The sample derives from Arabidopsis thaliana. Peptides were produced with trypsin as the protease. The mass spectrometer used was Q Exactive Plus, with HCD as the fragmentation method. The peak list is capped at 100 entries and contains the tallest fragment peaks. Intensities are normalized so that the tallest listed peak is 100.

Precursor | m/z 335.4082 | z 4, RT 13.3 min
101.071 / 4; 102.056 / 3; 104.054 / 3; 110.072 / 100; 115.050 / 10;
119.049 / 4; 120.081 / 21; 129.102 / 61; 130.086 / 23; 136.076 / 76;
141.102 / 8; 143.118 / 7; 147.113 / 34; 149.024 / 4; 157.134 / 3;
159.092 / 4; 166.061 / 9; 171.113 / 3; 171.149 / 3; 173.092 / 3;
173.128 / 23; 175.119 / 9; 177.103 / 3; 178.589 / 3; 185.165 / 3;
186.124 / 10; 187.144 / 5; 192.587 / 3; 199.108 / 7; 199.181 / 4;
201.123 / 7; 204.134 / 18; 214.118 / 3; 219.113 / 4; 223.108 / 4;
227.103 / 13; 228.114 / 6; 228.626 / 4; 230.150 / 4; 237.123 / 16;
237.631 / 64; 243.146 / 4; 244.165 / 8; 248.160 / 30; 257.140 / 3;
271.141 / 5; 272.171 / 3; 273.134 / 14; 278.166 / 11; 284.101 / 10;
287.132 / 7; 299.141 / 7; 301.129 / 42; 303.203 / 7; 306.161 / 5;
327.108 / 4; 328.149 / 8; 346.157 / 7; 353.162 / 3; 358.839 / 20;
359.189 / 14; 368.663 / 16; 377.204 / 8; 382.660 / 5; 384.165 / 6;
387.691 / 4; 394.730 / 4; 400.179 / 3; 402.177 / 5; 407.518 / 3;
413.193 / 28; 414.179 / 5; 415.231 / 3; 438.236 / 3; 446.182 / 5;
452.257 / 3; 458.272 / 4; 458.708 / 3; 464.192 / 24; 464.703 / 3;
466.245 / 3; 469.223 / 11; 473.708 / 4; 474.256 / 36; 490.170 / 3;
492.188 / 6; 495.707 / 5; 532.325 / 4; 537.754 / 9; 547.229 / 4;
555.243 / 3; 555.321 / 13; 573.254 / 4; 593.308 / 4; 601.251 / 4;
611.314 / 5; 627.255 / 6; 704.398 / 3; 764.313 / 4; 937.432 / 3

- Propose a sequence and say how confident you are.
  TYHYYHPETK, high

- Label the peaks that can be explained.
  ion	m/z
y1	147.113
y2	248.160
y3	377.204
y4	474.256
y4^2	237.631
y5	611.314
y5^2	306.161
y6^2	387.691
y7^2	469.223
y8^2	537.754
y8^3	358.839
y9^3	413.193
b3	402.177
y1-H2O	129.102
y1-NH3	130.086
y2-H2O	230.150
y3-H2O	359.189
y4-H2O^2	228.626
y5-H2O	593.308
b3-H2O	384.165
b3-H2O^2	192.587
b4-H2O	547.229
a2	237.123
PE-CO internal	199.108
PE internal	227.103
YH-CO internal	273.134
YH internal	301.129
PET internal	328.149
YHY internal	464.192
HYYH internal	601.251
YHYY internal	627.255
immonium E	102.056
immonium H	110.072
immonium Y	136.076

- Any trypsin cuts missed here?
  No site was missed.

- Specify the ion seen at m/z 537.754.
  The ion observed at m/z 537.754 is y8^2. It represents the last 8 residues (HYYHPETK), charge 2+.

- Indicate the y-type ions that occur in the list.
  y1, y2, y3, y4, y5, y6, y7, y8 and y9.

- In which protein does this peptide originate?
  Aspartate aminotransferase, mitochondrial (ASP1, P46643), residues 176 to 185 (other genes whose proteins hold it: 2).